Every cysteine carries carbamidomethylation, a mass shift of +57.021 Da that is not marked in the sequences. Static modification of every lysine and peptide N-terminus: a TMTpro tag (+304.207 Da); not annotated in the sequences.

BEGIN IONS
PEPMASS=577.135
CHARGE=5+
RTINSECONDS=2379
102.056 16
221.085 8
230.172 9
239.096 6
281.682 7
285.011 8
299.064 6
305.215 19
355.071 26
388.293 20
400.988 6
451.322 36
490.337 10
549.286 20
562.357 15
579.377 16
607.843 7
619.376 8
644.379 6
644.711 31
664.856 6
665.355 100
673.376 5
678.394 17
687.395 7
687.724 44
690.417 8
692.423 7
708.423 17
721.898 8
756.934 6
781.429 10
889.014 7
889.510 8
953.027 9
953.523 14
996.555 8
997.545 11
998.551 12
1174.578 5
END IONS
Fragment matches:
- b9^2, 665.36
- b13^3, 687.72
- y1, 451.32
- b12^3, 644.71
- b2, 549.29
- whole tag, 305.22
- y3, 708.42
- y2, 579.38
- imm. E, 102.06
- y2-NH3, 562.36
- int(GK), 490.34
- int(GKE), 619.38
- b10^2, 721.90
- y3-H2O, 690.42
- b8^2, 607.84
- y2-NH3^2, 281.68
Candidate: EDLRLPEGDLGKEIEQK - 99%
Mods: only the fixed ones; Theoretical neutral mass: 2880.6378 Da; Intensity explained: 61%; Cleavages seen: 9 of 16; Observed mass: 2880.639 Da; Order not shown by the fragments: E1-D2, L3-G8, G11-K12

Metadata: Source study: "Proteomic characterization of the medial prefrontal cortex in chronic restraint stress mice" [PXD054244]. Species: Mus musculus. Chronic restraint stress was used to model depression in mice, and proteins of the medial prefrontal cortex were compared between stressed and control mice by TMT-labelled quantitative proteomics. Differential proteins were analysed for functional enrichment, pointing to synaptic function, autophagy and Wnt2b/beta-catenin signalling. Recorded for this sample: material: medial prefrontal cortex. The protease used was trypsin. The instrument used was Orbitrap Fusion Lumos.